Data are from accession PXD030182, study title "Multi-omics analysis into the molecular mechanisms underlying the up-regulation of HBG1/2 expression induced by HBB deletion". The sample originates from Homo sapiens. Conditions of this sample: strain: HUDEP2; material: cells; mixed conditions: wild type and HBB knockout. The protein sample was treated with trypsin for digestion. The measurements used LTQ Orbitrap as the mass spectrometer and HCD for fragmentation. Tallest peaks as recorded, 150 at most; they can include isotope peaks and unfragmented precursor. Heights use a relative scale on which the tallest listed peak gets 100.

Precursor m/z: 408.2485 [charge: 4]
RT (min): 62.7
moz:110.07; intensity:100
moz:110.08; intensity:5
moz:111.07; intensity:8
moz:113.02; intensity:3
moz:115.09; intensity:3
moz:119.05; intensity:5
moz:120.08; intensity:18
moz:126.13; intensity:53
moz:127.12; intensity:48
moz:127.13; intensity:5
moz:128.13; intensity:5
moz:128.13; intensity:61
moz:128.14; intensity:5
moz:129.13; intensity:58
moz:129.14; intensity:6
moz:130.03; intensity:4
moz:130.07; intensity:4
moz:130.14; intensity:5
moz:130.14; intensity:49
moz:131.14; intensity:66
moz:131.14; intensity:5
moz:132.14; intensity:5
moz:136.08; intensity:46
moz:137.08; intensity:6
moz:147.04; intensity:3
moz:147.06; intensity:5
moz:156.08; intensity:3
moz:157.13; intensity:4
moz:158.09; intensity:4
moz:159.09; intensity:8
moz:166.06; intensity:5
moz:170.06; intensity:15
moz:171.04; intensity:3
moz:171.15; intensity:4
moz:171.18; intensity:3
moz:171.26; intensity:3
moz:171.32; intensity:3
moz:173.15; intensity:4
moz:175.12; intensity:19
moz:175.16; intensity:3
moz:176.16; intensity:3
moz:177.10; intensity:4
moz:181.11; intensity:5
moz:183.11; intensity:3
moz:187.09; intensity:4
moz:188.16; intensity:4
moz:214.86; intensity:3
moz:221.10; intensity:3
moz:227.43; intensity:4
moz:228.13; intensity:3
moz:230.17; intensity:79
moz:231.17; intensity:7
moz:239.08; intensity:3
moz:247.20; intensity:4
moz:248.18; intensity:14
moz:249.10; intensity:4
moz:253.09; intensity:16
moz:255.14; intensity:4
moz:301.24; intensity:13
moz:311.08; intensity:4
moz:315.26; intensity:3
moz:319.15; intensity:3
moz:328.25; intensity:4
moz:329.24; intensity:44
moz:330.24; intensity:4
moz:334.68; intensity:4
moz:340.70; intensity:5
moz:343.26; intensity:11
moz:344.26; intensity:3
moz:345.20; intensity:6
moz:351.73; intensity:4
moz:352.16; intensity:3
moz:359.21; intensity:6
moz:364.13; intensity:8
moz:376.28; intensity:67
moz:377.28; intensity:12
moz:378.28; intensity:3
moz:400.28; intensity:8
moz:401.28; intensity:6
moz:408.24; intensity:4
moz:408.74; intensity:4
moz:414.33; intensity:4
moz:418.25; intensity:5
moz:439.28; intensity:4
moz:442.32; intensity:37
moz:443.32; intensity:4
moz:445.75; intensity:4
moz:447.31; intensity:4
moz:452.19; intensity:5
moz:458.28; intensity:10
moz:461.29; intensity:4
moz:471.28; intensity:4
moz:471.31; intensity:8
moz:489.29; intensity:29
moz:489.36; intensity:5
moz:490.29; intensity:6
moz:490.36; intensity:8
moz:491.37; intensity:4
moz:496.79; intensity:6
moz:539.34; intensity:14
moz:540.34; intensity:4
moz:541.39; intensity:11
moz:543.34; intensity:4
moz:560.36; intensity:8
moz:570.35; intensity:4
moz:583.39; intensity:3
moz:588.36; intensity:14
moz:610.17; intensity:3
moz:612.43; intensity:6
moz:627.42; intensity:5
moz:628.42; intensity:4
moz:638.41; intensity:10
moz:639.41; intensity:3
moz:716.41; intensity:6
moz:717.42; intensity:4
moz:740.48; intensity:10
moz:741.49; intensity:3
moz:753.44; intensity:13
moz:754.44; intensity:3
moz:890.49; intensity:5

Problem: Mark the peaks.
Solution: 376.28: y(1) | 539.34: y(2) | 638.41: y(3) | 753.44: y(4) | 890.49: y(5) | 445.75: y(5)²⁺ | 329.24: b(1) | 442.32: b(2) | 541.39: b(3) | 612.43: b(4) | 740.48: b(5) | 439.28: b(6)²⁺ | 496.79: b(7)²⁺ | 301.24: a(1) | 414.33: a(2) | 253.09: HD internal | 352.16: HDV internal | 452.19: AQHD internal | 110.07: imm(H) | 136.08: imm(Y) | 230.17: whole tag | 126.13: reporter | 127.12: reporter | 127.13: reporter | 128.13: reporter | 128.13: reporter | 128.14: reporter | 129.13: reporter | 129.14: reporter | 130.14: reporter | 130.14: reporter | 131.14: reporter | 131.14: reporter | 111.07: imm(H) M+1 | 132.14: reporter M+1 | 137.08: imm(Y) M+1 | 231.17: whole tag M+1 | 377.28: y(1) M+1 | 378.28: y(1) M+2 | 443.32: b(2) M+1 | 540.34: y(2) M+1 | 639.41: y(3) M+1 | 741.49: b(5) M+1 | 754.44: y(4) M+1

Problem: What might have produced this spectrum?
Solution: [+229.1629]-VLVAQHDVYK[+229.1629] (high)

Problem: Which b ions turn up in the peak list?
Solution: b1, b2, b3, b4, b5, b6 and b7.

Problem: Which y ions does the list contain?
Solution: y1, y2, y3, y4 and y5.